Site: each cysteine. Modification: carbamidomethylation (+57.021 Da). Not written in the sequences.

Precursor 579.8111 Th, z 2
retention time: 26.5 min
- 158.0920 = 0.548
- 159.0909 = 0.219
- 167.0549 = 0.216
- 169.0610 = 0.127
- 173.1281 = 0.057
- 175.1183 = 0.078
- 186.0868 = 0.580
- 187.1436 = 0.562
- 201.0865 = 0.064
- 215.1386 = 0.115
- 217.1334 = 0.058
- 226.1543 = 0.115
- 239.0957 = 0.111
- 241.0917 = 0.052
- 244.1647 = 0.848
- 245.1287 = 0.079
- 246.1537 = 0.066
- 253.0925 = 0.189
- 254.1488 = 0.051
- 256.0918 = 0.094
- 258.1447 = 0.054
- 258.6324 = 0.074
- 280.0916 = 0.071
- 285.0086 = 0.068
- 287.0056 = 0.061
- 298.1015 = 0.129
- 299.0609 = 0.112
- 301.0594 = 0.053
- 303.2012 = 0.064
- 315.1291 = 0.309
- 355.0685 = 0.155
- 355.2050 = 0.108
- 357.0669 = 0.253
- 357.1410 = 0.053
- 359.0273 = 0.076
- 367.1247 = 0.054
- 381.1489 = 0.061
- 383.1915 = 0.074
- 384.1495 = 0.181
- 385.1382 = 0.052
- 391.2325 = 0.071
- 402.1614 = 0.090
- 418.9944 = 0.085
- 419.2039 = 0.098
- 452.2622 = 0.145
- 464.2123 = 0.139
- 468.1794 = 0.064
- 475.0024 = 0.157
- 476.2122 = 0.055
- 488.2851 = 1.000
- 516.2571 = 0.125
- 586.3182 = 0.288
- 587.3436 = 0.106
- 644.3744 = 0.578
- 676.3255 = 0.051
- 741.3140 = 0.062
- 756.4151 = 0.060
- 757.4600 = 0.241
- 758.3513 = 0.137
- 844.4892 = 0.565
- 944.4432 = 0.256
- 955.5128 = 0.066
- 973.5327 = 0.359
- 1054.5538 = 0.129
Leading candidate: NAESIGVPFPK (confidence 99%)
Mods: none
Elemental formula: C53H83N13O16
Theoretical neutral mass: 1157.6081 Da
Precursor mass error: -0.4 ppm
Bond coverage: 7 of 10
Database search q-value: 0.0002
Measured neutral mass: 1157.608 Da
Labelled peaks: 158.0920 a2, 169.0610 b2-NH3, 186.0868 b2, 201.0865 AE internal, 217.1334 PF-CO internal, 226.1543 y2-H2O, 244.1647 y2, 245.1287 PF internal, 254.1488 GVP internal, 258.1447 SIG internal, 298.1015 b3-NH3, 315.1291 b3, 384.1495 b4-H2O, 385.1382 b4-NH3, 391.2325 y3, 402.1614 b4, 488.2851 y4, 644.3744 y6, 757.4600 y7, 844.4892 y8, 955.5128 y9-H2O, 973.5327 y9

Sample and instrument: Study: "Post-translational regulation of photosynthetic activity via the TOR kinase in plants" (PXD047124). Sample species: Nicotiana benthamiana. Sample details: material: leaf. Digestion protease: trypsin. Acquisition details: instrument Q Exactive, fragmentation HCD.